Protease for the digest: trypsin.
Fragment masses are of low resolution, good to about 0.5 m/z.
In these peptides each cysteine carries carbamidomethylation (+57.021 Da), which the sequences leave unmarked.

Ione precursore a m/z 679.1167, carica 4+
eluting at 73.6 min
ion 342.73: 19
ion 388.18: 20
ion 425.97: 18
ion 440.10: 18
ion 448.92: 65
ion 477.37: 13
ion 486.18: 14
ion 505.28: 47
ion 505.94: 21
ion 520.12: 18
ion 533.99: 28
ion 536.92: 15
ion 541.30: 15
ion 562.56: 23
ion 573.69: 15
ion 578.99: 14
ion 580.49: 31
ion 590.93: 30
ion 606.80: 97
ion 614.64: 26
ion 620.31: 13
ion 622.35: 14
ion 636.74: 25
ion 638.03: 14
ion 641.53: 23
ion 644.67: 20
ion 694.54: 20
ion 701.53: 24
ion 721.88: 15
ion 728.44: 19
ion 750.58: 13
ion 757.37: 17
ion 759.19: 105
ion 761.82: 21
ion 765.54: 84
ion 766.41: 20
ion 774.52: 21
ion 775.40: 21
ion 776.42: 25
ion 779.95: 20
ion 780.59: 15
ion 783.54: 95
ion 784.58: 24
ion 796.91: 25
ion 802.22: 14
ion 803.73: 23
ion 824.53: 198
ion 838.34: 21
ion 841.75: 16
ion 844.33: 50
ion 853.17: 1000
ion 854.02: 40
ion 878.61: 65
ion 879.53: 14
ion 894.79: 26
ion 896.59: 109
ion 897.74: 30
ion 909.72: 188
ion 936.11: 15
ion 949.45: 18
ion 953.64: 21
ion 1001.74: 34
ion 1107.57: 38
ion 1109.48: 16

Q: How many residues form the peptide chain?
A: 24 residues long.

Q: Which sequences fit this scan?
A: ELKDIIAILGMDELSEADKQLVNR - very high

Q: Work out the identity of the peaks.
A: 388.18 is y3, 448.92 is b8++, 505.28 is b9++, 533.99 is b10++, 580.49 is y10++, 606.80 is y16+++, 701.53 is y12++, 759.19 is y13++, 765.54 is b7-H2O, 783.54 is b7, 784.58 is b7 isotope, 824.53 is y14++, 853.17 is y15++, 878.61 is b8-H2O, 879.53 is b8-H2O isotope, 896.59 is b8, 897.74 is b8 isotope, 909.72 is y16++, 1001.74 is y18++

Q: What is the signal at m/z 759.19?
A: The peak at m/z 759.19 belongs to y13++, i.e. the last 13 residues (DELSEADKQLVNR), charge 2+.

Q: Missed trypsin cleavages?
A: Missed cleavage count: 2; located after K3 and K19.

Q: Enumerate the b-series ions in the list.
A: b7, b8, b9 and b10.